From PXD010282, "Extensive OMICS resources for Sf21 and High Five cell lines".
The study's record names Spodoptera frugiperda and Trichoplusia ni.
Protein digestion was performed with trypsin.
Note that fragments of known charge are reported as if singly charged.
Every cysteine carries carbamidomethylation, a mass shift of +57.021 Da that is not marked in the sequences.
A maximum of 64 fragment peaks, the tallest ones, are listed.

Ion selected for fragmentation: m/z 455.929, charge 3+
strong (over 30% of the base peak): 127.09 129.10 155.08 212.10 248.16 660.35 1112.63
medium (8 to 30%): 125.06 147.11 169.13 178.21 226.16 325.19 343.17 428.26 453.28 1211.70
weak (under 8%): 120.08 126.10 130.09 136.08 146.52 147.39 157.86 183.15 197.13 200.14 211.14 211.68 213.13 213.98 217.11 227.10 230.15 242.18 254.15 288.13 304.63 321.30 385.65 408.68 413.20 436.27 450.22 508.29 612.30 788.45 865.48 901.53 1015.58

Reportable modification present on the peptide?
No, nothing to report.

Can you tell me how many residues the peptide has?
13 amino acid residues.

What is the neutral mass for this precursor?
M = (m/z − 1.00728) × 3 = 1364.765 Da.

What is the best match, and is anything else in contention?
GPVPNLKPISDTK
Match confidence: 99%

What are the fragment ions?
[(127.09, "a2"), (129.10, "y1-H2O"), (130.09, "y1-NH3"), (147.11, "y1"), (155.08, "b2"), (169.13, "internal PV-CO"), (183.15, "internal PI-CO"), (197.13, "internal PV"), (211.14, "internal PI"), (212.10, "internal PN"), (226.16, "a3"), (230.15, "y2-H2O"), (242.18, "internal LK"), (248.16, "y2"), (254.15, "b3"), (325.19, "internal PNL"), (413.20, "internal PISD"), (450.22, "y4"), (453.28, "internal PNLK"), (508.29, "y9(2+)"), (660.35, "y6"), (788.45, "y7"), (901.53, "y8"), (1015.58, "y9"), (1112.63, "y10"), (1211.70, "y11")]

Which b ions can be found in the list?
b2 and b3.